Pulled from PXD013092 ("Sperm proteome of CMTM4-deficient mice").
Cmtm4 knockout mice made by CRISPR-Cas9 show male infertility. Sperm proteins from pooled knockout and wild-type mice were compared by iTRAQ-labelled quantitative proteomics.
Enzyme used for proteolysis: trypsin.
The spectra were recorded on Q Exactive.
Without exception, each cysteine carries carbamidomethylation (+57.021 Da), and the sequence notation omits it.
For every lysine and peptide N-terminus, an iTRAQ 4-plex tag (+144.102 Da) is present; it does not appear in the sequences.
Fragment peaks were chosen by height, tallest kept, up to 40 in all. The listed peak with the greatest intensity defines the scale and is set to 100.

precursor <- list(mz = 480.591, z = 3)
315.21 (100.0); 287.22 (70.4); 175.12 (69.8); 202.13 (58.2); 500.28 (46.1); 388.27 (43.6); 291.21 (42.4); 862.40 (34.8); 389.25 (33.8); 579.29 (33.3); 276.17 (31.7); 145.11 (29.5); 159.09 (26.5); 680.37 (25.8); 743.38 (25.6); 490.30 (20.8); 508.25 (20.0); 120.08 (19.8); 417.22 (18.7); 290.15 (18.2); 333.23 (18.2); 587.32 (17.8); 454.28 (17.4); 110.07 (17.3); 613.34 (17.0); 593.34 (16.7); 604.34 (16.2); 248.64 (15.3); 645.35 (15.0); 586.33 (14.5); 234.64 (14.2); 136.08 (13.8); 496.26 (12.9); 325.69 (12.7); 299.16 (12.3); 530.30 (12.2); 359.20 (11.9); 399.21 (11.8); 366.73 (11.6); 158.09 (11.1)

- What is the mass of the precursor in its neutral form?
  Neutral mass: 1438.751 Da; formula: (m/z − 1.00728) × 3.

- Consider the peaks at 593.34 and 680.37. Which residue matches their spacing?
  Observed 87.03, residue mass 87.03, matched to serine (S).

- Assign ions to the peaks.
  175.12 → y1 +R
276.17 → y2 +T
389.25 → y3 +L
593.34 → y5 +GF
680.37 → y6 +S
417.22 → b3 +QGS
530.30 → b4 +L
158.09 → y1-NH3
399.21 → b3-H2O
613.34 → b5-H2O
120.08 → immonium F
145.11 → cleaved tag

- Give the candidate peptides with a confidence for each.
  QGSLTESGFLTR (99%)

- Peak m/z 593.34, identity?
  m/z 593.34 is assigned as y5, that is, the last 5 residues (GFLTR), charge 1+.

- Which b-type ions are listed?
  b3 and b4.

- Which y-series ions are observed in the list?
  y1, y2, y3, y5 and y6.